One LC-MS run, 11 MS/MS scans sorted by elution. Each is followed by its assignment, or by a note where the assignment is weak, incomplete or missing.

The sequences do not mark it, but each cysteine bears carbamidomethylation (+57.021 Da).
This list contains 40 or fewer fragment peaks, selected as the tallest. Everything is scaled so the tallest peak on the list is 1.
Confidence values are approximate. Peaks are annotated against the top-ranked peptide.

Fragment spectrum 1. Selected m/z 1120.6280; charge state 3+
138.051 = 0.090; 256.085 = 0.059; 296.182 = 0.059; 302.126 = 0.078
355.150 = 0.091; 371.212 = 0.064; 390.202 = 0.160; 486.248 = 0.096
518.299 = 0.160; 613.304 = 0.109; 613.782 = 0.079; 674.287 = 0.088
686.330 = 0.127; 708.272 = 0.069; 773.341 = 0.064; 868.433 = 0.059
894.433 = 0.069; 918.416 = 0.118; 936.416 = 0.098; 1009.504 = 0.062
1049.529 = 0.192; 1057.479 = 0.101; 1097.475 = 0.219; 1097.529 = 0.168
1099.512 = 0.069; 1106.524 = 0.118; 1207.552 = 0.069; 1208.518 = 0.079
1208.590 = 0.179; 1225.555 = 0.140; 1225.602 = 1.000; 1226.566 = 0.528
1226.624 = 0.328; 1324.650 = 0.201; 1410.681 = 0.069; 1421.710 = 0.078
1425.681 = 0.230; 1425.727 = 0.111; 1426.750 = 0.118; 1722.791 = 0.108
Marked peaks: nothing assigned
Matches: unassigned

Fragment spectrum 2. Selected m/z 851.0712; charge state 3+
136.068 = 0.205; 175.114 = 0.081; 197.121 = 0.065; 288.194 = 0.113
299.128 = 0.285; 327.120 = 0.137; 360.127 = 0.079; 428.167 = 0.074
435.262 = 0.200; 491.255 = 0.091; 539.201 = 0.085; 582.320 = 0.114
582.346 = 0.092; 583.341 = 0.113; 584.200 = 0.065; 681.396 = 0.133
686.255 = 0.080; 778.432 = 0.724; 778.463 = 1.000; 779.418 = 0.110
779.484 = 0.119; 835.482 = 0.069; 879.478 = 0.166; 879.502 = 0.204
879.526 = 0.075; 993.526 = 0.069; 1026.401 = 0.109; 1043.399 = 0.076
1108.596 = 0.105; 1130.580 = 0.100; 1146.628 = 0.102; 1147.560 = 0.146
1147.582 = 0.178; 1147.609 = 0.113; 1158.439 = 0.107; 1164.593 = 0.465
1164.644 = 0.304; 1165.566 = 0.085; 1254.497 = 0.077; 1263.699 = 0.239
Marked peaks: nothing assigned
Matches: no confident match

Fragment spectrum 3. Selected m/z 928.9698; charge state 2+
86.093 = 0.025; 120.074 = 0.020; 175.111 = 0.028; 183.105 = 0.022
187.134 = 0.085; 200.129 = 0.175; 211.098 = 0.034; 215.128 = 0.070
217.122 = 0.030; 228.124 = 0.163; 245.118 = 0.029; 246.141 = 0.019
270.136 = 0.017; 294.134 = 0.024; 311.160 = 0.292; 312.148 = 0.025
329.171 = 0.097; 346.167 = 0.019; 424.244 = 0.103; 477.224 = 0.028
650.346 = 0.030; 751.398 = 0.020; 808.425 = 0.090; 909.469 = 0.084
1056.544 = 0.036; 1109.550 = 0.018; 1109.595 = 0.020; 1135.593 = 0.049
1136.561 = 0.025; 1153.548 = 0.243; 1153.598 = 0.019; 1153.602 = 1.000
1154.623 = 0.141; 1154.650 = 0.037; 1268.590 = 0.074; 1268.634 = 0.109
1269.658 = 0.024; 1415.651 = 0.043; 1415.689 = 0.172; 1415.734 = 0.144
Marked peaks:
mz,ion
1153.60,y11
1415.69,y13
1268.63,y12
808.43,y8
909.47,y9
1135.59,y11-H2O
1056.54,y10
86.09,Imm-L/I
1136.56,y11-NH3
751.40,y7
Matches:
  NITIFDPFTGTGSFIAR, fairly confident, 90%

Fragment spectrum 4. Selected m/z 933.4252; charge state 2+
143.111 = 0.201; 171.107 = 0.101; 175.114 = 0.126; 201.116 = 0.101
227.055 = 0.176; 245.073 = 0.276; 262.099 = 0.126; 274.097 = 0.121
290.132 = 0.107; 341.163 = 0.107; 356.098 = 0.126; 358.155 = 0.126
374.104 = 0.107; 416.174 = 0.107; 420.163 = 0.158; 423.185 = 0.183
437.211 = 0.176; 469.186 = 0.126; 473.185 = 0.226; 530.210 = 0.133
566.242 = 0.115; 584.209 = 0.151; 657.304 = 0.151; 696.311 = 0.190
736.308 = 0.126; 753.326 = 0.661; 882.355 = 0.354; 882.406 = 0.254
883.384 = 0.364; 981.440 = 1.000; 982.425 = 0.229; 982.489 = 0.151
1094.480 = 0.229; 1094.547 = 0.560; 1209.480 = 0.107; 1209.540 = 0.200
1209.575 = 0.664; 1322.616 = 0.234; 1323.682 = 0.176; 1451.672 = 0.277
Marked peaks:
mz,ion
1451.67,y12
245.07,b2
696.31,b7-H2O
530.21,b5
358.16,b3
Matches:
  DEIGDLANEFDNCILK, doubtful, 35%

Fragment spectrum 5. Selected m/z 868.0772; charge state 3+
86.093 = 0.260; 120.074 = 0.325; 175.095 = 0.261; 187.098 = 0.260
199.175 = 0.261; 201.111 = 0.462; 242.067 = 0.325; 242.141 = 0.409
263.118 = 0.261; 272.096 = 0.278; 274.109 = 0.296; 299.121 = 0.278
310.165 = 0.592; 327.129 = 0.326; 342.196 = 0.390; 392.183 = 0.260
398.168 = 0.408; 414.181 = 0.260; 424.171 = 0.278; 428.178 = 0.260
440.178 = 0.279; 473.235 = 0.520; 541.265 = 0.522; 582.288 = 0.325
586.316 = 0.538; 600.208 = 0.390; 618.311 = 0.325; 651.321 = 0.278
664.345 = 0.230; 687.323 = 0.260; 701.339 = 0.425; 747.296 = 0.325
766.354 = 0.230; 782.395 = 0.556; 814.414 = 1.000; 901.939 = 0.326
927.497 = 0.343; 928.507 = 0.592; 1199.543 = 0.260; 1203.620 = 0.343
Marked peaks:
mz,ion
814.41,y6
782.40,b8-H2O
586.32,y4
541.27,b6-H2O
473.24,y3
701.34,y5
927.50,y7
1203.62,y9
651.32,y10-NH3^2+
86.09,Imm-L/I
428.18,b5-H2O
687.32,b7
Matches:
  GDSVSIQLPNGESDFEILDIYYK, fairly confident, 90%

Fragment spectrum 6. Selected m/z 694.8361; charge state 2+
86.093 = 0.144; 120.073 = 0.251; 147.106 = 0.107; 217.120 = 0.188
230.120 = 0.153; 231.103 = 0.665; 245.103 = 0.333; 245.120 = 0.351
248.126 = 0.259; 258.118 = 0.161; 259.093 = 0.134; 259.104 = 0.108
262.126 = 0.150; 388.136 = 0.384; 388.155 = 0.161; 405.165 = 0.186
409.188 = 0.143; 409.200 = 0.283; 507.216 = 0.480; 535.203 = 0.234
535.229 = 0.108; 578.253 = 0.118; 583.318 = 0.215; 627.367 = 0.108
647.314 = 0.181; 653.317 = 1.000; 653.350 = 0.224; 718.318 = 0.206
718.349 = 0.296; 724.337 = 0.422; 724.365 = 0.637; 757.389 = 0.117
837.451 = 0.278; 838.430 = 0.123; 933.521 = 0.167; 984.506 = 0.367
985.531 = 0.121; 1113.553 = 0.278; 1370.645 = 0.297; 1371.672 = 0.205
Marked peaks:
mz,ion
653.32,y5
724.37,y6
507.22,internal-PFFD
984.51,y8
718.35,b6-H2O
409.20,y3
837.45,y7
1113.55,y9
405.17,b3
647.31,b5-H2O
258.12,b2-H2O
388.16,b3-NH3
86.09,Imm-L/I
259.10,b2-NH3
535.23,b4-NH3
Matches:
  QFEFLAPFFDK, confident, 99%

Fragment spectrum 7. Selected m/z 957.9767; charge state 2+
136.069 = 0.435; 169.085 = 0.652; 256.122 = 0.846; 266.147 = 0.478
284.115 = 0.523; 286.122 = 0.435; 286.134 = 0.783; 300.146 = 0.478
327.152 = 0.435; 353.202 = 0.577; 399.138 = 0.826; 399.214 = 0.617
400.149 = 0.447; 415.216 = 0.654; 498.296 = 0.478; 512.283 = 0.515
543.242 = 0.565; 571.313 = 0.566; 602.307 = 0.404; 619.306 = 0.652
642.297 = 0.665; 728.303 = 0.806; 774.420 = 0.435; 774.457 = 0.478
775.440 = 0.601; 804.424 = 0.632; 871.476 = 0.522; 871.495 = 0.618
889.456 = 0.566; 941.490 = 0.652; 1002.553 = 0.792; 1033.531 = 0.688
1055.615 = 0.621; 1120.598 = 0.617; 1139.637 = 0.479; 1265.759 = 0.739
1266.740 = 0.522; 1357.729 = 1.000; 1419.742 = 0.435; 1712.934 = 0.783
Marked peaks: nothing assigned
Matches: unassigned

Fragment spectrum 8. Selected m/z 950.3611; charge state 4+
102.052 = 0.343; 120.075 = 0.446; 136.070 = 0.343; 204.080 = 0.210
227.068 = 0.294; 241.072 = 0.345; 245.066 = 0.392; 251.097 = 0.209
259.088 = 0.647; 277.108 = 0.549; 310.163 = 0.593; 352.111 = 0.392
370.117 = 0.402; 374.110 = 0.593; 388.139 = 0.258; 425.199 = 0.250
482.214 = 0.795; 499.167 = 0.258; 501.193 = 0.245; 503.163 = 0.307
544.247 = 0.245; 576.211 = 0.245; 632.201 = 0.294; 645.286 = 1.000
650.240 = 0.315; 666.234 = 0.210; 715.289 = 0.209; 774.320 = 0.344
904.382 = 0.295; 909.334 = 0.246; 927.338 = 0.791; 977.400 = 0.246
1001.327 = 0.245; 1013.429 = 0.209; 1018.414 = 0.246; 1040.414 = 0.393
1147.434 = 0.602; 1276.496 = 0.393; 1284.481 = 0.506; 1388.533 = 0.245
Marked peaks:
mz,ion
645.29,y5
482.21,y4
927.34,b7
1147.43,y9
1284.48,b10
1040.41,b8
1276.50,y10
774.32,y6
425.20,y3
909.33,b7-H2O
1018.41,y8
501.19,y8-NH3^2+
666.23,b5-NH3
Matches:
  M(ox)KDYEDELEDFEEEELEGFEEEDEEYGDYK, fairly confident, 90%

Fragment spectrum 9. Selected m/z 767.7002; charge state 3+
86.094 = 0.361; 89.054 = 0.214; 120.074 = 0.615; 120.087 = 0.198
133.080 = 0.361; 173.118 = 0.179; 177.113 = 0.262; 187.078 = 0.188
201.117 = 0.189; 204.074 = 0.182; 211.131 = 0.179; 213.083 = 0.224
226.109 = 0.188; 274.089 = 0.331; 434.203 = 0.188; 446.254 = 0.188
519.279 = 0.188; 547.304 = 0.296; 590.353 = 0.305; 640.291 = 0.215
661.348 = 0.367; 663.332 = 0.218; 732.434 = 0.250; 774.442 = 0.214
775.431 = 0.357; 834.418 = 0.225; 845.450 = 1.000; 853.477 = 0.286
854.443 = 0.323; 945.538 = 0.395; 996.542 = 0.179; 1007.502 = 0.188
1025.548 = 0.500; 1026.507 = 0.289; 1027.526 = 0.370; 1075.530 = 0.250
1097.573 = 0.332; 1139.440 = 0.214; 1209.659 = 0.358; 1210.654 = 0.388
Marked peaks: nothing assigned
Matches: unassigned

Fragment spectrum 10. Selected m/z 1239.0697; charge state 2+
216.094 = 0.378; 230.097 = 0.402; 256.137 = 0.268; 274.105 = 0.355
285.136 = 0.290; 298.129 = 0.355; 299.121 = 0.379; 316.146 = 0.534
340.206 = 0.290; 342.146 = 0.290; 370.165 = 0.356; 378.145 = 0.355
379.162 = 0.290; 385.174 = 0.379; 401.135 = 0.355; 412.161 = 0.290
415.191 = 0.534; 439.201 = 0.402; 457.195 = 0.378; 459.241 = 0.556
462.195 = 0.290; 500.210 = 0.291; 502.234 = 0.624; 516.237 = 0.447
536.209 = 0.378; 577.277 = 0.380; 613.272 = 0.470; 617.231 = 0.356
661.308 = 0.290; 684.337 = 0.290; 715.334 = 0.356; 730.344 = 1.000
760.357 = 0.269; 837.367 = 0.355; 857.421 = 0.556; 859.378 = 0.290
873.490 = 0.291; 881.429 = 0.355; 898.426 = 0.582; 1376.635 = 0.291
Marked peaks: nothing assigned
Matches: no peptide assigned

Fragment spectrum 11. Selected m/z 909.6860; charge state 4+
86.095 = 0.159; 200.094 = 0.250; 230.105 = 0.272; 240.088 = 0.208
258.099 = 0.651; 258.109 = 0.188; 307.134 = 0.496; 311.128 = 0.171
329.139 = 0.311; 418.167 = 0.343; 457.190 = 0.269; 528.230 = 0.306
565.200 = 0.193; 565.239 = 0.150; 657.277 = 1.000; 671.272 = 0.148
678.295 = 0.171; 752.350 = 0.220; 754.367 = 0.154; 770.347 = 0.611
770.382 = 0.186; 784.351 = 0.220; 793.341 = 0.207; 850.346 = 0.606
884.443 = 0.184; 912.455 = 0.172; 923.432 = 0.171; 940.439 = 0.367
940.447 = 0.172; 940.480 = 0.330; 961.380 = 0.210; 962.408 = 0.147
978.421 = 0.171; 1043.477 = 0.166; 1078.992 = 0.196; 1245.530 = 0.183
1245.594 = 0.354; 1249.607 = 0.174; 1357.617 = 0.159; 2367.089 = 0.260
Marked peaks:
mz,ion
850.35,y7
1245.59,y11
418.17,y3-H2O
940.48,b9
2367.09,y21-NH3
961.38,y8-NH3
793.34,y6
1078.99,y19^2+
923.43,b9-NH3
978.42,y8
1043.48,y18^2+
86.10,Imm-L/I
565.24,y4
Matches:
  AEAQAEILNLAKQVANNFHSIQGPIQGDLEECK, fairly confident, 90%

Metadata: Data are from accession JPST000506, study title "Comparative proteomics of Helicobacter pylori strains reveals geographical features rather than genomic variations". Sample details: organism: Helicobacter pylori. Enzyme used for proteolysis: trypsin.